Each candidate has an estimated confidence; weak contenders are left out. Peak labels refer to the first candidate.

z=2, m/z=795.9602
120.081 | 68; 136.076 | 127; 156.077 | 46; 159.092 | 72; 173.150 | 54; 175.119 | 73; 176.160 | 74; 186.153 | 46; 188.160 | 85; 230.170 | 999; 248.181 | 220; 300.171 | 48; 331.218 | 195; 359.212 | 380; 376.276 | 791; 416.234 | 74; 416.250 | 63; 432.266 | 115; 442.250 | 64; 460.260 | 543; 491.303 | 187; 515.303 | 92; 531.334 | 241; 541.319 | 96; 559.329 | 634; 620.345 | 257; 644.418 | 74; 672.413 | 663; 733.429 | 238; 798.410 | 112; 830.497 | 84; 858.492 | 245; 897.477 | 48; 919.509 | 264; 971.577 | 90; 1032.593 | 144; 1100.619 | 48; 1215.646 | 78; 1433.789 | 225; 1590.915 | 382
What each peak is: 376.276 is y(1); 491.303 is y(2); 620.345 is y(3); 733.429 is y(4); 919.509 is y(5); 1032.593 is y(6); 359.212 is b(1); 460.260 is b(2); 559.329 is b(3); 672.413 is b(4); 858.492 is b(5); 971.577 is b(6); 1100.619 is b(7); 1215.646 is b(8); 442.250 is b(2)-H2O; 541.319 is b(3)-H2O; 331.218 is a(1); 432.266 is a(2); 531.334 is a(3); 644.418 is a(4); 830.497 is a(5); 1590.915 is p; 300.171 is internal LW; 159.092 is Imm-W; 230.170 is whole tag
Best candidate: (tmt)-ETVLWIEDK(tmt)
Match probability: 99%
PTMs: a TMT 6/10/11-plex tag on the N-terminus and a TMT 6/10/11-plex tag on K9
Monoisotopic mass: 1589.9071 Da
Backbone bonds with an ion: 8 of 8
Observed mass: 1589.906 Da

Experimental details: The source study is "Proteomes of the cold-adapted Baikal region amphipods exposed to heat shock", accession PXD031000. Whole animals (pooled for small species); reduction with TCEP, alkylation with IAA, trypsin digestion and TMT 10-plex labelling on SP3 beads; nano-UPLC C18 150-min gradient, chip-based ESI, Q Exactive HCD. Sample conditions: organism: Eulimnogammarus cyaneus; material: whole body; mixed conditions: heat shock (24.6 °C, 24 h), control 6 °C before and after exposition, pooled reference. The protease used was trypsin. The data come from Q Exactive. Fragment m/z values are singly charged equivalents where a charge could be assigned, and as recorded otherwise.